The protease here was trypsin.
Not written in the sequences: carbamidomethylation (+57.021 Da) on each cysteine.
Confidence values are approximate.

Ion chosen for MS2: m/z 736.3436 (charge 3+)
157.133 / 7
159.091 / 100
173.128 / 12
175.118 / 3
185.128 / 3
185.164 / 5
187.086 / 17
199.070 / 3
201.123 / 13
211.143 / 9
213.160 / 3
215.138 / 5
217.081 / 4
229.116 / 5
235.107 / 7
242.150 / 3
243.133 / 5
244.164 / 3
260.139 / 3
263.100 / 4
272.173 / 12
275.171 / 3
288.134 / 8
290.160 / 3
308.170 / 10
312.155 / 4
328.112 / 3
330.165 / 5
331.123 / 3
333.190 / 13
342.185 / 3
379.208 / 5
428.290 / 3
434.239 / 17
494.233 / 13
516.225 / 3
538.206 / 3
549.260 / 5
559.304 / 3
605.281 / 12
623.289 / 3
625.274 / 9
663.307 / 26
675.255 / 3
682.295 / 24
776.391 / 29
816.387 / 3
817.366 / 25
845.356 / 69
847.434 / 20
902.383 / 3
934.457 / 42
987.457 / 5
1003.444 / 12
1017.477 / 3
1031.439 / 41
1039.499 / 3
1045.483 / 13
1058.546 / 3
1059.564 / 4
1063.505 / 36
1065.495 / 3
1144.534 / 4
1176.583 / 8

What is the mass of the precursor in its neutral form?
Multiplying (m/z − 1.00728) by 3 gives a neutral mass of 2206.009 Da.

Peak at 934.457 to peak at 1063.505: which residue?
Peak-to-peak difference 129.048; matches glutamate (E), residue mass 129.043.

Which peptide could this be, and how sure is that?
1) AVHADMGYWIESALNDTWK: 99%

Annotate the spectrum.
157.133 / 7 internal AL-CO
159.091 / 100 immonium W
173.128 / 12 n/a
175.118 / 3 n/a
185.128 / 3 internal AL
185.164 / 5 n/a
187.086 / 17 n/a
199.070 / 3 internal ES-H2O
201.123 / 13 n/a
211.143 / 9 n/a
213.160 / 3 n/a
215.138 / 5 internal IE-CO
217.081 / 4 internal ES
229.116 / 5 n/a
235.107 / 7 n/a
242.150 / 3 n/a
243.133 / 5 internal IE
244.164 / 3 n/a
260.139 / 3 internal TW-CO
263.100 / 4 n/a
272.173 / 12 n/a
275.171 / 3 n/a
288.134 / 8 internal TW
290.160 / 3 b3-H2O
308.170 / 10 b3
312.155 / 4 internal IES-H2O
328.112 / 3 n/a
330.165 / 5 internal IES
331.123 / 3 internal NDT
333.190 / 13 y2
342.185 / 3 n/a
379.208 / 5 b4
428.290 / 3 n/a
434.239 / 17 y3
494.233 / 13 b5
516.225 / 3 b9^2
538.206 / 3 internal MGYW
549.260 / 5 y4
559.304 / 3 n/a
605.281 / 12 n/a
623.289 / 3 n/a
625.274 / 9 b6
663.307 / 26 y5
675.255 / 3 n/a
682.295 / 24 b7
776.391 / 29 y6
816.387 / 3 n/a
817.366 / 25 a8
845.356 / 69 b8
847.434 / 20 y7
902.383 / 3 n/a
934.457 / 42 y8
987.457 / 5 n/a
1003.444 / 12 a9
1017.477 / 3 n/a
1031.439 / 41 b9
1039.499 / 3 n/a
1045.483 / 13 y9-H2O
1058.546 / 3 n/a
1059.564 / 4 n/a
1063.505 / 36 y9
1065.495 / 3 n/a
1144.534 / 4 b10
1176.583 / 8 y10

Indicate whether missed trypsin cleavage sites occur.
None present.

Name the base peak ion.
For m/z 159.091, the assignment is immonium W: the immonium ion of tryptophan.

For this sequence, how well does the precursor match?
Computed m/z 736.3457, giving -2.9 ppm error.